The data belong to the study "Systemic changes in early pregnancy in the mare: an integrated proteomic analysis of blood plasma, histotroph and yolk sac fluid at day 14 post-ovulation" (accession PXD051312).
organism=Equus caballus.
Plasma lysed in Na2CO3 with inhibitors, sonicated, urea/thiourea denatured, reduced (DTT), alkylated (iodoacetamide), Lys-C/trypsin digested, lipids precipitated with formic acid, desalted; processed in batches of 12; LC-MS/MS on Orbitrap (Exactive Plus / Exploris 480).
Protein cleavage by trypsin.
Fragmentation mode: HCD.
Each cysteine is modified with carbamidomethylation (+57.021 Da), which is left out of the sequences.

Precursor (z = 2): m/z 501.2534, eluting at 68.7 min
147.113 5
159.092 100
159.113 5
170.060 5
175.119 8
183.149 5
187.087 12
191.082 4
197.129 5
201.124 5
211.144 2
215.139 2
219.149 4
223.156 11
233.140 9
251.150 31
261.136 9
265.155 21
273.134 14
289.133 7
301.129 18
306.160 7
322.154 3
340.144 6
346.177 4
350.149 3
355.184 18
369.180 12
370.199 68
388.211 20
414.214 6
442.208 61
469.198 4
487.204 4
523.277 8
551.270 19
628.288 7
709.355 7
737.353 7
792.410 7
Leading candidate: HLHYWFV (prob. 80%)
Neutral mass: 1000.492 Da
Fragment annotation:
147.113 5 ?
159.092 100 imm(W)
159.113 5 ?
170.060 5 ?
175.119 8 ?
183.149 5 ?
187.087 12 ?
191.082 4 ?
197.129 5 ?
201.124 5 ?
211.144 2 ?
215.139 2 ?
219.149 4 ?
223.156 11 a2
233.140 9 b2-H2O
251.150 31 b2
261.136 9 ?
265.155 21 y2
273.134 14 internal-HY-CO
289.133 7 ?
301.129 18 internal-HY
306.160 7 ?
322.154 3 internal-YW-CO
340.144 6 ?
346.177 4 ?
350.149 3 internal-YW
355.184 18 ?
369.180 12 b5^2+
370.199 68 b3-H2O
388.211 20 b3
414.214 6 internal-LHY
442.208 61 ?
469.198 4 ?
487.204 4 ?
523.277 8 a4
551.270 19 b4
628.288 7 ?
709.355 7 a5
737.353 7 b5
792.410 7 ?